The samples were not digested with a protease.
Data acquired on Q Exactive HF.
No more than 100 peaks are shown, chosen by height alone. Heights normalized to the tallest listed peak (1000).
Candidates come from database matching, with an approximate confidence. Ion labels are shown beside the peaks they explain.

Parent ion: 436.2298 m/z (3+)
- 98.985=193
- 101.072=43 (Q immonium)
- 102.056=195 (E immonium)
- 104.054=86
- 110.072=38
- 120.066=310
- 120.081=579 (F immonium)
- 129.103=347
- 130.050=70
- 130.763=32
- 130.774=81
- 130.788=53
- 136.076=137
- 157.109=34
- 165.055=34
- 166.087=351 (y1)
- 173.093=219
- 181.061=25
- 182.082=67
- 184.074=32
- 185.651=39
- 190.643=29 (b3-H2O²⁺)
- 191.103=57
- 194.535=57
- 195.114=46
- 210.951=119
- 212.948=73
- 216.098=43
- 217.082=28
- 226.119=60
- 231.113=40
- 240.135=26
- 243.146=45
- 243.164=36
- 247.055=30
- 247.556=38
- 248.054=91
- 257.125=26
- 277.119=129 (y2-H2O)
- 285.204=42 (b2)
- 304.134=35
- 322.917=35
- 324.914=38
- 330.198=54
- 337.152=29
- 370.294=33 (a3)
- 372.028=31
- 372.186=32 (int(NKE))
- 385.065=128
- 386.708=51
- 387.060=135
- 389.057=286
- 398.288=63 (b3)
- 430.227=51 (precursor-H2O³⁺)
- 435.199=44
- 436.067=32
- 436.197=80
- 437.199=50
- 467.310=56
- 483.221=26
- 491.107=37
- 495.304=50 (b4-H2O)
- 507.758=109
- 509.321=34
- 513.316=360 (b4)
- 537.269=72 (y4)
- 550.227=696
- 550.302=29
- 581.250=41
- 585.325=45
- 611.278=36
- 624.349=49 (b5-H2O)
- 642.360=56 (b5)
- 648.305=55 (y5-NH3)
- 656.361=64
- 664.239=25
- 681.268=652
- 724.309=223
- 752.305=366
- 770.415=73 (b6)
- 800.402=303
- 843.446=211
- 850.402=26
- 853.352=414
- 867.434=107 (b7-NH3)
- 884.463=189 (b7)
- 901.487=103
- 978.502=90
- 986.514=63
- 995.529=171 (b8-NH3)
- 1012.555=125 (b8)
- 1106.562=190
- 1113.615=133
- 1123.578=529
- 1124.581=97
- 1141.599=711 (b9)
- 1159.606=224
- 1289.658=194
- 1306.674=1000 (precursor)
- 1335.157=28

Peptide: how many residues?
Peptide length = 10 residues.

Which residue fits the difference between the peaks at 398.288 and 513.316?
The residue matching the gap of 115.028 is aspartate (D), residue mass 115.027.

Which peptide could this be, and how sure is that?
* RKIDEQNKEF | very high

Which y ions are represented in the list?
y1 and y4.

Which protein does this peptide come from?
Unconventional myosin-Vb (MYO5B, Q9ULV0), residues 932 to 941.

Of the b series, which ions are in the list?
b2, b3, b4, b5, b6, b7, b8 and b9.